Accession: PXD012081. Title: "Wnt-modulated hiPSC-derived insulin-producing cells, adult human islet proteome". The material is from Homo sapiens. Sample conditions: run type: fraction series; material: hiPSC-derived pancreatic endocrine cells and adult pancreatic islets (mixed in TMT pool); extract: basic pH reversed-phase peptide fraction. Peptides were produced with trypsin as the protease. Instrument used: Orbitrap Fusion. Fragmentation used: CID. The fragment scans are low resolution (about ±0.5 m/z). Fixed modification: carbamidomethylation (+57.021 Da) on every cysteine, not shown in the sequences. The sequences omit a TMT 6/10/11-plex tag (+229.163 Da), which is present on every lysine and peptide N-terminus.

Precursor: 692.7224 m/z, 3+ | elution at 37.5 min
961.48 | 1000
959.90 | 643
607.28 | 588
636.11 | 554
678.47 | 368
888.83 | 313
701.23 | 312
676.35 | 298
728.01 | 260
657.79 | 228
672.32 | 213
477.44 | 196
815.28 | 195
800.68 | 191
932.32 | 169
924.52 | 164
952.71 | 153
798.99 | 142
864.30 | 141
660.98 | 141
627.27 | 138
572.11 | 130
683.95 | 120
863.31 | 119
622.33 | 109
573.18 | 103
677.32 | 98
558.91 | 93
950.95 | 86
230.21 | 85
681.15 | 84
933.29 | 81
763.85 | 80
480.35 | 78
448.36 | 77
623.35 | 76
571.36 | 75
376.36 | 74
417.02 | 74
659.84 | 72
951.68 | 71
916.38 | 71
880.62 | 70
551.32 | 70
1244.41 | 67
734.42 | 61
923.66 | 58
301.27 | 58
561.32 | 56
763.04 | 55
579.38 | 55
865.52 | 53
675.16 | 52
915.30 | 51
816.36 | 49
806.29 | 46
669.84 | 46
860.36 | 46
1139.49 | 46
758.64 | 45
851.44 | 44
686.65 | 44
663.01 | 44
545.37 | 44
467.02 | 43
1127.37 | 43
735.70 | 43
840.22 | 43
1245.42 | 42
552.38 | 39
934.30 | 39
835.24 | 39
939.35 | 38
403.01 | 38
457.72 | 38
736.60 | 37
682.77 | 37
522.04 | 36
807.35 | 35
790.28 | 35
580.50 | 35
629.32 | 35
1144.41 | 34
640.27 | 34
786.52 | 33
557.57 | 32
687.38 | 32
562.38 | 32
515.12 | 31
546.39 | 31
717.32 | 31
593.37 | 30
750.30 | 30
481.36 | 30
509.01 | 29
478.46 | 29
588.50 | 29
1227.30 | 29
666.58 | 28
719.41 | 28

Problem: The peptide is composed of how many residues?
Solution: 14 residues in total.

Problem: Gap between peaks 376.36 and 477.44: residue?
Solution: The observed gap, 101.08, agrees with the residue mass of threonine (T), 101.05.

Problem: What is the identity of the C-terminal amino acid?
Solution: Lysine, K.

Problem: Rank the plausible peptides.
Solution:
* AFLDRPSQPTQETK: near certain

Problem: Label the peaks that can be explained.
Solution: 301.27 b1+, 376.36 y1+, 448.36 b2+, 477.44 y2+, 478.46 y2+ 13C, 561.32 b3+, 672.32 b10++, 676.35 b4+, 677.32 b4+ 13C, 701.23 y10++, 734.42 y4+, 800.68 b12++, 815.28 y12++ or b5-NH3+, 888.83 y13++, 932.32 y6+, 933.29 y6+ 13C

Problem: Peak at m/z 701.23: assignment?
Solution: At m/z 701.23: y10++, corresponding to the last 10 residues (RPSQPTQETK), charge 2+.